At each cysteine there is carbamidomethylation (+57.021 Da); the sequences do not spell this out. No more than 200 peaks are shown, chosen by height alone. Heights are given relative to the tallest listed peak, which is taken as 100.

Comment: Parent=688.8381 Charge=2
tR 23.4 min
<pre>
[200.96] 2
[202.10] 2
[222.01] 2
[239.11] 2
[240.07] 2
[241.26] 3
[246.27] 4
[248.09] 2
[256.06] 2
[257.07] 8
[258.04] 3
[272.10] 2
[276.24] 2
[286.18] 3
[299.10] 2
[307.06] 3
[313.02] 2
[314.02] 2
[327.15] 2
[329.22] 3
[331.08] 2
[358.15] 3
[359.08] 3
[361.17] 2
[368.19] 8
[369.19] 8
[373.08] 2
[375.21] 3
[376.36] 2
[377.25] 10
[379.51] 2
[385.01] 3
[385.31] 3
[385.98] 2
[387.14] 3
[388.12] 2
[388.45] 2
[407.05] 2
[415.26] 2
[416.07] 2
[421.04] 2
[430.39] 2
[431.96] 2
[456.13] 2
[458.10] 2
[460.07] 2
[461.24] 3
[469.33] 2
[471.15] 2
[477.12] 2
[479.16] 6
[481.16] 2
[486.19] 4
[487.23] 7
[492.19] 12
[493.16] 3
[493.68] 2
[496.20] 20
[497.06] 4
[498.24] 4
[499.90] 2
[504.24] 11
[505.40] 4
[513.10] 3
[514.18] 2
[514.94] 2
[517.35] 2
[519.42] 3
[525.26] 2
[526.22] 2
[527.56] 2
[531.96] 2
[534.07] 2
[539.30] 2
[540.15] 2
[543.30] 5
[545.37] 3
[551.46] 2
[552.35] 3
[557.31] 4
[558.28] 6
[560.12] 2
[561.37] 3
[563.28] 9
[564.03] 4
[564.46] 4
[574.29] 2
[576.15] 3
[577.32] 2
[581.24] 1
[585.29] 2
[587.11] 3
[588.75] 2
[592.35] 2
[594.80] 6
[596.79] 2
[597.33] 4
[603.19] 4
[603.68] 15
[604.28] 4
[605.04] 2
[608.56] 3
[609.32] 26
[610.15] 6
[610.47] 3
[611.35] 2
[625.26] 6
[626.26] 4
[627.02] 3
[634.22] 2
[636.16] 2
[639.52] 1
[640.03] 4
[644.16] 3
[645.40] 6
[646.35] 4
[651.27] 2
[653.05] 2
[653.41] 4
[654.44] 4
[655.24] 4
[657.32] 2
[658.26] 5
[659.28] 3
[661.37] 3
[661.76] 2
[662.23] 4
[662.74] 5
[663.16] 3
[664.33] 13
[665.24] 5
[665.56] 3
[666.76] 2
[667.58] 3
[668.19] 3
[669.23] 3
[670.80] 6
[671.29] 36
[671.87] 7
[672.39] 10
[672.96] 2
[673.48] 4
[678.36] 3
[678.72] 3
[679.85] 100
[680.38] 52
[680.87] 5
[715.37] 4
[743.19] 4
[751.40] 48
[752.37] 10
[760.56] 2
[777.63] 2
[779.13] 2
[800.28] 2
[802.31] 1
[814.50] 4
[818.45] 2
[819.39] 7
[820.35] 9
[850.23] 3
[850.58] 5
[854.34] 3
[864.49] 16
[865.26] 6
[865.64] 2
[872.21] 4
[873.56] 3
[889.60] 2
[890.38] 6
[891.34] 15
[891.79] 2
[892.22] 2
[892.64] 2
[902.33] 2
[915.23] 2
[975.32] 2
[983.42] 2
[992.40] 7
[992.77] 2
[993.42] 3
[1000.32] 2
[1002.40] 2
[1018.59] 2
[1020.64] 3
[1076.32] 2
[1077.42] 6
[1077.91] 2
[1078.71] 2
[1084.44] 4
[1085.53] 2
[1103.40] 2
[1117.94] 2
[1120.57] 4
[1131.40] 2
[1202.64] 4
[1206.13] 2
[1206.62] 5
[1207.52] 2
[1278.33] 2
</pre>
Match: QQQQLSTADTTR, high
PTMs: none | Chemical formula: C54H93N19O23 | Precursor neutral mass: 1375.662 Da
Fragment matches:
mz,ion
679.85,prec-H2O 2+
751.40,y7
609.32,b5-NH3
496.20,b4-NH3
864.49,y8
664.33,y6
492.19,y4
752.37,y7 isotope
377.25,y3
563.28,y5
368.19,b3-NH3
257.07,b2
610.15,b5-NH3 isotope
665.24,y6 isotope
1202.64,b11
814.50,b7
1120.57,y10
497.06,b4-NH3 isotope
493.16,y4 isotope
240.07,b2-NH3

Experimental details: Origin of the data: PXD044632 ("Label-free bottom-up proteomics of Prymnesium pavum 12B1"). Source organism: Prymnesium parvum. Conditions of this sample: strain: 12B1; material: lyophilized cell pellet; extract: tryptic peptides (urea/SDS lysate). Enzymatic digestion was performed using trypsin. Fragmentation by CID; spectra measured on Orbitrap Fusion. Expect fragment mass errors of up to 0.5 m/z.